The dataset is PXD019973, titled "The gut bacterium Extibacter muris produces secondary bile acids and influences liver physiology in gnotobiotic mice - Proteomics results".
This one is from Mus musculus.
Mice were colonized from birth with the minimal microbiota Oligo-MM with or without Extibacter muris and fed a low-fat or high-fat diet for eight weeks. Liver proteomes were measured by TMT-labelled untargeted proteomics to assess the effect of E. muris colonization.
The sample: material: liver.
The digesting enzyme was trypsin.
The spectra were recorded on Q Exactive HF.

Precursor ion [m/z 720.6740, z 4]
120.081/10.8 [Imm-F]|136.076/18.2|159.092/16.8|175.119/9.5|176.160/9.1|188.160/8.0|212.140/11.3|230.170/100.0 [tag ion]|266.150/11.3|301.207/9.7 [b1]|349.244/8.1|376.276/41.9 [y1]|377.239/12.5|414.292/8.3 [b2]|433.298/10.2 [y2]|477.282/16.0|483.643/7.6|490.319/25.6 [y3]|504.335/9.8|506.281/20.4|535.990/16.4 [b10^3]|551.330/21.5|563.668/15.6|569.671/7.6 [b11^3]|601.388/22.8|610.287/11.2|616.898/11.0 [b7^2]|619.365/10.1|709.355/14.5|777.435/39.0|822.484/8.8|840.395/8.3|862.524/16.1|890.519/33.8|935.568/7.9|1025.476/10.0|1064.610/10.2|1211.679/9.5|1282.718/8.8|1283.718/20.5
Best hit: (+229.16)-ALPGH(+57.02)LK(+229.16)PFETLLSQNQGGK(+229.16)
Confidence: less likely
Measured neutral mass: 2878.667 Da